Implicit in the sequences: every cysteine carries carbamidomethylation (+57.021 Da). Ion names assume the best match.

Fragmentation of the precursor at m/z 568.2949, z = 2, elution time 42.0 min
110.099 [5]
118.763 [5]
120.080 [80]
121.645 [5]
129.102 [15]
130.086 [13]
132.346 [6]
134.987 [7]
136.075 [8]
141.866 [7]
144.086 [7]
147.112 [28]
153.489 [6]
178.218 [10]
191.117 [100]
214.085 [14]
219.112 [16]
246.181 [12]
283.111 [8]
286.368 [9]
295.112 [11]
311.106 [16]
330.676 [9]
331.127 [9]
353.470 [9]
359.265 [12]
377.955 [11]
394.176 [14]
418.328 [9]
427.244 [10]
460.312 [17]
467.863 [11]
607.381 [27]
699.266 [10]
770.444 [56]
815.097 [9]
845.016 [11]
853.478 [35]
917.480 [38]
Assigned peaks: y1 147.112; y2 246.181; y3 359.265; y4 460.312; y5 607.381; y6 770.444; y7 917.480; b2 219.112; y1-H2O 129.102; y1-NH3 130.086; y7-CH4SO 853.478; a2 191.117; M[Oxidation]Y-CO internal 283.111; FM[Oxidation] internal 295.112; M[Oxidation]Y internal 311.106; imm F 120.080; imm Y 136.075
Interpretation: AFM[Oxidation]YFTLVK - 0.99
Modified residues: oxidation on M3
Formula: C56H82N10O13S
Calculated mass: 1134.5784 Da
Mass error: -2.7 ppm
Bonds covered: 7 of 8
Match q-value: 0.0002
From protein: RagB/SusD domain protein (Fjoh_3524, A5FE35)
Position in protein: 148-156
Order not shown by the fragments: A1-F2

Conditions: Organism(s): Flavobacterium johnsoniae UW101. Conditions of this sample: strain: UW101; extract: SDS-PAGE gel bands, trypsin digest. Proteolysis was carried out with trypsin. Recorded on Orbitrap Fusion Lumos.